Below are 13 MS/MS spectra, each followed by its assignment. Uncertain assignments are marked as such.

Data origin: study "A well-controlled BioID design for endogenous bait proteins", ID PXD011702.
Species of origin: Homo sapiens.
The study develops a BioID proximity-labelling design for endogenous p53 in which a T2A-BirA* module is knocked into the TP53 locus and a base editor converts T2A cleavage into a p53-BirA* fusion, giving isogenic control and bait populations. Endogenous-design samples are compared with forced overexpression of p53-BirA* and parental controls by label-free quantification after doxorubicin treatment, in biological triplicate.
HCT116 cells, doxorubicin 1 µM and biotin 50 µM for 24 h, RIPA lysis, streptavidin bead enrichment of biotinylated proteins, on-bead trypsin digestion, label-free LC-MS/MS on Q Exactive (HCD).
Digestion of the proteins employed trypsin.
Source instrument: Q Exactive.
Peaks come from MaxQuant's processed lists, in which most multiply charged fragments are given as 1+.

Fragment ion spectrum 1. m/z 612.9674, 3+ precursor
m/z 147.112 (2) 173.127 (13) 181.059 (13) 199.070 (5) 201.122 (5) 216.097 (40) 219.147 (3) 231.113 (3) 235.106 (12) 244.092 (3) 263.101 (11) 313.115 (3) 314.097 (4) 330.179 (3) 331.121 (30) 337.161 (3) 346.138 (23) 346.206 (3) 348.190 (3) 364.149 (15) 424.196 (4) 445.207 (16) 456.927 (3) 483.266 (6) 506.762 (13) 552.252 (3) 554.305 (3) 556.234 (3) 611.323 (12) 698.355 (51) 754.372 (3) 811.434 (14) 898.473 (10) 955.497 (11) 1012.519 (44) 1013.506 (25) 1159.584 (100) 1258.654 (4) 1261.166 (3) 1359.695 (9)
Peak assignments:
147.11 → y1
173.13 → int(TV-CO)
199.07 → b2-NH3
201.12 → int(TV)
216.10 → b2
235.11 → int(DF-CO)
244.09 → int(QD)
263.10 → int(DF)
313.12 → b3-H2O
314.10 → b3-NH3
330.18 → int(FTV-H2O)
331.12 → b3
337.16 → int(HAQ)
346.14 → int(DFT-H2O)
346.21 → y3
348.19 → int(FTV)
364.15 → int(DFT)
483.27 → y4
506.76 → y11++
554.31 → y5
611.32 → y6
698.36 → y7
811.43 → y8
898.47 → y9
955.50 → y10
1012.52 → y11
1159.58 → y12
1258.65 → y13
1359.70 → y14
Putative peptide: SQDFTVFGGSLSGAHAQK
Estimated probability: 99%
Mods: none; Matched intensity: 85%; Bond coverage: 15 of 17; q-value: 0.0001; Protein: Propionyl-CoA carboxylase beta chain, mitochondrial (PCCB, P05166); Specificity: one end was not made by the enzyme

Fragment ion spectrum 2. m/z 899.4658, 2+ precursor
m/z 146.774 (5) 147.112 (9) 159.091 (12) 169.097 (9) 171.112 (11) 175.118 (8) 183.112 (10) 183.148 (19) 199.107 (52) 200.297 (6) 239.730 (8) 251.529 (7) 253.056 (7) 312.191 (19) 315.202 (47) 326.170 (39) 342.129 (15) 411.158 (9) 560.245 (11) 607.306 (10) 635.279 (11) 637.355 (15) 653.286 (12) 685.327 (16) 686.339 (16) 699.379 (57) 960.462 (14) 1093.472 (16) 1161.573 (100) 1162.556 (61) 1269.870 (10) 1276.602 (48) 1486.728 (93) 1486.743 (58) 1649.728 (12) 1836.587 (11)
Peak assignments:
147.11 → y1
159.09 → imm. W
169.10 → int(PA)
171.11 → a2
199.11 → b2
312.19 → b3
315.20 → y3
326.17 → int(PID)
637.36 → b6
686.34 → y12-H2O++
699.38 → y6
960.46 → y8-NH3
1161.57 → y10
1276.60 → y11
1486.74 → y13
Putative peptide: TPLPIDPSMFPTWPAK
Estimated probability: 90%
Mods: none; Matched intensity: 59%; Bond coverage: 7 of 15; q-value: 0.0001; Specificity: one end was not made by the enzyme

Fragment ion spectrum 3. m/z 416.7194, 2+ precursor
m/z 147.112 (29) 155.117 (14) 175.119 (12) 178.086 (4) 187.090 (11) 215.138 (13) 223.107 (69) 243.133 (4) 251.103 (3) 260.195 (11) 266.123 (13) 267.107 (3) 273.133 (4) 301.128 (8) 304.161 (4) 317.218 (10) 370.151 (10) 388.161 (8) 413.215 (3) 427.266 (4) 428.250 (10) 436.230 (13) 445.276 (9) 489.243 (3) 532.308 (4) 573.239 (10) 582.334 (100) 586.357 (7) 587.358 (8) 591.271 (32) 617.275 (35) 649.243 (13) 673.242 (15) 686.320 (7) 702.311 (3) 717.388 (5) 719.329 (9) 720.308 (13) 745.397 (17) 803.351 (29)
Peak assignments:
147.11 → y1
223.11 → a2
251.10 → b2
260.20 → y2
266.12 → int(HQ)
273.13 → int(YH-CO)
301.13 → int(YH)
317.22 → y3
370.15 → b3-H2O
388.16 → b3
427.27 → y4-H2O
428.25 → y4-NH3
436.23 → int(HQGL)
445.28 → y4
573.24 → b5
582.33 → y5
686.32 → b6
745.40 → y6
Putative peptide: SYHQGLK
Estimated probability: 99%
Mods: none; Matched intensity: 58%; Bond coverage: 6 of 6; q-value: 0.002; Protein: Phenylalanine--tRNA ligase alpha subunit (FARSA, Q9Y285); Specificity: one end was not made by the enzyme

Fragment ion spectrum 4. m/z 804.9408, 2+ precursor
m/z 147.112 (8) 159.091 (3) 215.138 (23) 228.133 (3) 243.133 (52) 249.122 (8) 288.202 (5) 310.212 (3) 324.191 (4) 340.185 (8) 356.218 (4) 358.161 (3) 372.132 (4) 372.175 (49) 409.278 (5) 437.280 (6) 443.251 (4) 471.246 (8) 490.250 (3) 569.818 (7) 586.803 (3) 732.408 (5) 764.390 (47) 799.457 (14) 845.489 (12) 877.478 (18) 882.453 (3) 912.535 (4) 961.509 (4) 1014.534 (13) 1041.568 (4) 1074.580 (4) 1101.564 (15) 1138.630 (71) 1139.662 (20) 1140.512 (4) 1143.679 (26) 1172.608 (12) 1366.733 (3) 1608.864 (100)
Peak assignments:
147.11 → y1
215.14 → a2
243.13 → b2
310.21 → int(PLV)
340.19 → int(PEL)
358.16 → int(EEV)
372.18 → b3
409.28 → int(PLVV)
443.25 → a4
471.25 → b4
490.25 → y4
569.82 → y10++
799.46 → y7
912.54 → y8
1041.57 → y9
1138.63 → y10
1366.73 → y12
1608.86 → precursor
Putative peptide: IEEVPELPLVVEDK
Estimated probability: 90%
Mods: none; Matched intensity: 62%; Bond coverage: 8 of 13

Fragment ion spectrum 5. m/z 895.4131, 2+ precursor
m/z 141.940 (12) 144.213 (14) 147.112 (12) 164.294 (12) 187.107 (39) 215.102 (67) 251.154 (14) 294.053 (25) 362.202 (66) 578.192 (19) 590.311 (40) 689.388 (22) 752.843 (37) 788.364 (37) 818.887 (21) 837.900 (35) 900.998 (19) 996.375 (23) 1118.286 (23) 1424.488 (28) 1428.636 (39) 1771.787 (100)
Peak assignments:
147.11 → y1
187.11 → a2
215.10 → b2
362.20 → y3
590.31 → y5
752.84 → y13++
788.36 → y14++
837.90 → y15++
Putative peptide: DVAC[Cysteinyl]GANHTLVLDSQK
Estimated probability: 35%

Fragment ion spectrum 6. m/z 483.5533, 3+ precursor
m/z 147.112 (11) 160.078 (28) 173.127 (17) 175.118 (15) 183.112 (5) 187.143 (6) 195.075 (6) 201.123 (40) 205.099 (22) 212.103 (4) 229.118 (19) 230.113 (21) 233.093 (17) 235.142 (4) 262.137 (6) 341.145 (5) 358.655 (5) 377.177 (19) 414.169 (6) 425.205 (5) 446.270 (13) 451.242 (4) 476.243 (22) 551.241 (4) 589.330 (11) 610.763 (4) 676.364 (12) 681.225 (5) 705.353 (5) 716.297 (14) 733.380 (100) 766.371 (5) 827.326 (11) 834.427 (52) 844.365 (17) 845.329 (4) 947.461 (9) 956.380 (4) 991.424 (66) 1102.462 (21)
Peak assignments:
147.11 → y1
201.12 → a2
229.12 → b2
262.14 → y2
358.66 → y6++
414.17 → y7-NH3++
425.21 → y3
551.24 → y9-H2O++
610.76 → y10++
716.30 → y6
827.33 → y7-NH3
844.37 → y7
991.42 → y8
1102.46 → y9-NH3
Putative peptide: VETQFQN[Ammonia-loss]GHYDK
Estimated probability: 70%

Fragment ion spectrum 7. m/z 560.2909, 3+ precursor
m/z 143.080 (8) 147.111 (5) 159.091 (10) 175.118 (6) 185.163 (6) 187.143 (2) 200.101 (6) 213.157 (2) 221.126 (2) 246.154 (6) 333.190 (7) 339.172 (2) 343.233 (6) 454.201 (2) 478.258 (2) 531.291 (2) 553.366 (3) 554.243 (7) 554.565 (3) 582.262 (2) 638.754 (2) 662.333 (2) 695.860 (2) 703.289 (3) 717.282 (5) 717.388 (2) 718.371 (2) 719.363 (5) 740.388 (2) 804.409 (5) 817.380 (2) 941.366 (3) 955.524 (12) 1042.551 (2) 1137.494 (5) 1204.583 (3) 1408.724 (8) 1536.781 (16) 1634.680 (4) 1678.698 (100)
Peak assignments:
143.08 → b2
147.11 → y1
159.09 → imm. W
200.10 → b3
333.19 → y2
478.26 → y8++
695.86 → y13-H2O++
740.39 → y14++
804.41 → y16++
955.52 → y8
1042.55 → y9
1408.72 → y13
1536.78 → y15
Putative peptide: AAGAGATHSPPTDLVWK
Estimated probability: 99%
Mods: none; Matched intensity: 31%; Bond coverage: 8 of 16; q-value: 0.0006; Protein: Prelamin-A/C (LMNA, P02545); Specificity: one end was not made by the enzyme

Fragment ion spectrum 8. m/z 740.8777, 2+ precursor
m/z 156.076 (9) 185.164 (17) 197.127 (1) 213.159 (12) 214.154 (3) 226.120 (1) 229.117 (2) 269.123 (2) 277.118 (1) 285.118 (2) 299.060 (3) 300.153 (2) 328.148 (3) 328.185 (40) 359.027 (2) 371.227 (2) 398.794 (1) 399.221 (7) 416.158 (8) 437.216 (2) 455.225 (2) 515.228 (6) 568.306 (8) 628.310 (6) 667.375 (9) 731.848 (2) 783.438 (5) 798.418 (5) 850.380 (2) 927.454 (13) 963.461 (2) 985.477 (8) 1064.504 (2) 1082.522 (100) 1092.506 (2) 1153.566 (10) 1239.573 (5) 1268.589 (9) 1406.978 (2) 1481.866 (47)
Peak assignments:
156.08 → y1
185.16 → a2
213.16 → b2
226.12 → int(APG)
229.12 → int(LD)
269.12 → int(PGGG)
285.12 → y2
300.15 → int(LDA)
328.19 → b3
371.23 → a4
399.22 → b4
416.16 → y3
455.23 → int(PGGGSV)
515.23 → y4
628.31 → y5
985.48 → y10
1082.52 → y11
1153.57 → y12
1268.59 → y13
Putative peptide: VLDAPGGGSVLVMEH
Estimated probability: 99%
Mods: none; Matched intensity: 67%; Bond coverage: 9 of 14; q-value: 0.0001; Protein: Ketosamine-3-kinase (FN3KRP, Q9HA64); Specificity: one end was not made by the enzyme

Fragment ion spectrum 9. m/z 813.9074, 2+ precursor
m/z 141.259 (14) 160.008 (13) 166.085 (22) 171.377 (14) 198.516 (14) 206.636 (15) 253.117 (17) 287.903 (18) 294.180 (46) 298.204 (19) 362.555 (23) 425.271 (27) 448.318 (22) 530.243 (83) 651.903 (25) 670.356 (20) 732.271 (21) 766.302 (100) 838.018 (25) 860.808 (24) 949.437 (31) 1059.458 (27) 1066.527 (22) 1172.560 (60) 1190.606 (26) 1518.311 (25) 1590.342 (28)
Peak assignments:
166.09 → y1
253.12 → y2
766.30 → b7
1172.56 → b11-H2O
Putative peptide: M[Oxidation]DADGFLPITLIASF
Estimated probability: 60%

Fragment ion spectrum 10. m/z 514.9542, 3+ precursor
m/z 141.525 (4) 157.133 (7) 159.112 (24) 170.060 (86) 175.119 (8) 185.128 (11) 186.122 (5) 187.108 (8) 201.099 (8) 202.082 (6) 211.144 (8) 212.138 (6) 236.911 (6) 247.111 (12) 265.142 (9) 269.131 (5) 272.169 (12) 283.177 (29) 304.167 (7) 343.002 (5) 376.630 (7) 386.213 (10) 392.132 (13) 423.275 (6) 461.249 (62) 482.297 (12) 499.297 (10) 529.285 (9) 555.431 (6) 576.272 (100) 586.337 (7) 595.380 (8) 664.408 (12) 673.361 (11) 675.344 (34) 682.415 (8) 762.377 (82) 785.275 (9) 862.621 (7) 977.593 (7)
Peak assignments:
157.13 → a2
159.11 → int(SV-CO)
175.12 → y1
185.13 → b2
187.11 → int(SV)
211.14 → int(PL)
386.21 → y3-H2O
461.25 → y4
482.30 → b5
576.27 → y5
595.38 → b6
664.41 → b7-H2O
675.34 → y6
682.42 → b7
762.38 → y7
Putative peptide: LASPLLSVSVDGTQR
Estimated probability: 99%
Mods: none; Matched intensity: 57%; Bond coverage: 9 of 14; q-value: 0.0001; Protein: Propionyl-CoA carboxylase alpha chain, mitochondrial (PCCA, P05165); Specificity: one end was not made by the enzyme

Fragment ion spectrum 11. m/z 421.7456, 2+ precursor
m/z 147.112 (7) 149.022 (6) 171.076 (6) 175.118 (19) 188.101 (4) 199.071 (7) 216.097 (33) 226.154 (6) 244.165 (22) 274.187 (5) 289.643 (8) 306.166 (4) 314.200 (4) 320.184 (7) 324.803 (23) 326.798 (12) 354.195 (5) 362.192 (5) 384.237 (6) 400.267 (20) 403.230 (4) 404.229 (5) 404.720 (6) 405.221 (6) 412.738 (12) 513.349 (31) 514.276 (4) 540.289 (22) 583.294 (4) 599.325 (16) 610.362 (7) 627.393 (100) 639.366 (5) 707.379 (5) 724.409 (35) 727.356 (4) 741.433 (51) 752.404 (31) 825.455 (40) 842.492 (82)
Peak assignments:
147.11 → y1
188.10 → a2
199.07 → b2-NH3
216.10 → b2
226.15 → y2-H2O
244.17 → y2
314.20 → y5++
384.24 → int(NLR)
400.27 → y3
412.74 → precursor-H2O++
513.35 → y4
599.33 → b5
610.36 → y5-NH3
627.39 → y5
724.41 → y6-NH3
741.43 → y6
Putative peptide: TNNLRPK
Estimated probability: 99%
Mods: none; Matched intensity: 53%; Bond coverage: 6 of 6; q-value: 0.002; Protein: Ubiquitin-ribosomal protein eL40 fusion protein (UBA52, P62987); Specificity: one end was not made by the enzyme

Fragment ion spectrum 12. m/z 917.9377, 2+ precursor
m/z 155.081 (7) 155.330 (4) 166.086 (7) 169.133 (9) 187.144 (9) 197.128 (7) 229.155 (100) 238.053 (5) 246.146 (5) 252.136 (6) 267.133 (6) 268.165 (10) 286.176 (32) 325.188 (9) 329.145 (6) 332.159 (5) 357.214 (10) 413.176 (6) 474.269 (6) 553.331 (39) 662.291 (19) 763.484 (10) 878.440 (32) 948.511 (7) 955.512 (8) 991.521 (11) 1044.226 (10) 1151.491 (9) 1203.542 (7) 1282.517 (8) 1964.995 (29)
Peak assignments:
155.08 → int(GP)
169.13 → int(PV-CO)
197.13 → int(PV)
229.16 → y2
268.17 → y3-H2O
286.18 → y3
325.19 → int(PVAG)
357.21 → y4
413.18 → int(PSNN)
553.33 → y6
1151.49 → b10
1282.52 → b11
Putative peptide: IYAEDPSNNFMPVAGPL
Estimated probability: 90%
Mods: none; Matched intensity: 56%; Bond coverage: 5 of 16; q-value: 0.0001; Protein: Methylcrotonoyl-CoA carboxylase subunit alpha, mitochondrial (MCCC1, Q96RQ3); Specificity: one end was not made by the enzyme

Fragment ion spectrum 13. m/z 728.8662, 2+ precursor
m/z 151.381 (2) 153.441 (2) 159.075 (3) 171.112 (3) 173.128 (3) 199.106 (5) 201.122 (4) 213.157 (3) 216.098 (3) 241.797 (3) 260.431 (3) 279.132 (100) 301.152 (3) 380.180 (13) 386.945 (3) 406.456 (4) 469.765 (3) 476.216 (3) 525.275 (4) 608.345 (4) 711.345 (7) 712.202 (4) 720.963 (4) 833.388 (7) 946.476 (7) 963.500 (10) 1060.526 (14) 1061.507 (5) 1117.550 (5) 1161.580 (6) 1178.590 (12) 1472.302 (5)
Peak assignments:
171.11 → int(TP-CO)
199.11 → int(TP)
216.10 → int(NT)
279.13 → y2
380.18 → y3
476.22 → y4-H2O
833.39 → b8-NH3
946.48 → b9-NH3
963.50 → b9
1060.53 → b10-NH3
1061.51 → y9
1178.59 → b11
Putative peptide: QGPLHGM[Oxidation]LINTPY
Estimated probability: 85%
Mods: oxidation on M7; Matched intensity: 71%; Bond coverage: 4 of 12; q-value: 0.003; Protein: Acetyl-CoA carboxylase 1 (ACACA, Q13085); Specificity: one end was not made by the enzyme